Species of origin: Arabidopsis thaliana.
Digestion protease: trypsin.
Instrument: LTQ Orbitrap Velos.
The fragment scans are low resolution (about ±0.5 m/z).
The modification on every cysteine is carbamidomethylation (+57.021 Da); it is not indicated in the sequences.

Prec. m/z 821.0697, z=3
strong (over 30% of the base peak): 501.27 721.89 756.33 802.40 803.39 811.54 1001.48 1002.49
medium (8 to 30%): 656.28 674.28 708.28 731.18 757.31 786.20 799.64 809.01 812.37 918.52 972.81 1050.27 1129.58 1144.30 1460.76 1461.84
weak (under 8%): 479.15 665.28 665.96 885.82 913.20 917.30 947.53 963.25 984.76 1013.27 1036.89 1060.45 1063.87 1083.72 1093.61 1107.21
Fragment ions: {"1001.48": "y9", "501.27": "y9^2+", "947.53": "b9", "674.28": "b13^2+", "1460.76": "b14 +L", "731.18": "b14^2+", "1144.30": "b22^2+", "665.28": "b13-H2O^2+", "721.89": "b14-H2O^2+", "1461.84": "b14 isotope"}
Proposed sequence: AVM[Oxidation]VSGKEEPESSLPPSM[Oxidation]DGLLR
Reliability: possible, 60%
Observed mass: 2460.187 Da